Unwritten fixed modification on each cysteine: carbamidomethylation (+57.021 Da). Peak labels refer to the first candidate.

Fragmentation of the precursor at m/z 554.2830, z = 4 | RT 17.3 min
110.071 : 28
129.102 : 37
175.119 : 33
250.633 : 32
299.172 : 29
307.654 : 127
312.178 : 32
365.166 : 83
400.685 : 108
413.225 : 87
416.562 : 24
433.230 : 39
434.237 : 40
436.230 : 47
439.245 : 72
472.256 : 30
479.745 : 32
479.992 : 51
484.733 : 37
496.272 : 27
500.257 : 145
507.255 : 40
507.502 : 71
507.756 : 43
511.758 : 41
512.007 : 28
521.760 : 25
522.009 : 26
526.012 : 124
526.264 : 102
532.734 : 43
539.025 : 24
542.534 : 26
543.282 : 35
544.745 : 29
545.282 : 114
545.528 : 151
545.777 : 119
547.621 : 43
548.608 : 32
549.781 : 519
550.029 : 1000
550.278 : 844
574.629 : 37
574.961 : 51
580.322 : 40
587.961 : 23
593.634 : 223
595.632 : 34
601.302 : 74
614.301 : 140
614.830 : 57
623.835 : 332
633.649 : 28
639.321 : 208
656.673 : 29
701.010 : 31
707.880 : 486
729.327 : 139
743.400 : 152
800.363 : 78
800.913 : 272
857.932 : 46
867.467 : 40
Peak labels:
550.029,precursor-NH3++++
550.278,precursor-NH3++++ 13C
549.781,precursor-H2O++++
707.880,b15++
623.835,b13++
800.913,b17++
593.634,y18+++
639.321,y19+++
743.400,b16++
500.257,y4
614.301,y5
729.327,y6
307.654,y5++
526.012,y21++++
400.685,y7++
526.264,y21++++ 13C
413.225,y3
365.166,y6++
800.363,y7
601.302,b19+++
614.830,b13-H2O++
479.992,y19++++ 13C
574.961,y17+++ 13C
436.230,b4
857.932,b18++
511.758,y20++++
580.322,b12++
574.629,y17+++
484.733,y9++
175.119,y1
250.633,y4++
312.178,y2
479.745,y19++++
701.010,y21+++
472.256,b15+++
299.172,b3
110.071,immonium H
512.007,y20++++ 13C
Suggested sequence: LGQHGPLTGRAASPAADNSTHR
ID confidence: 99%
PTMs: none | Elemental formula: C91H148N34O31 | Backbone bonds with an ion: 14 of 21 | Precursor neutral mass: 2213.103 Da | Residues whose order the peaks leave open: P6-A12, P14-A15

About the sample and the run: Conditions of this sample: run type: standard. MS2 fragmentation method: HCD. No biological sample was used; the peptides were synthesised.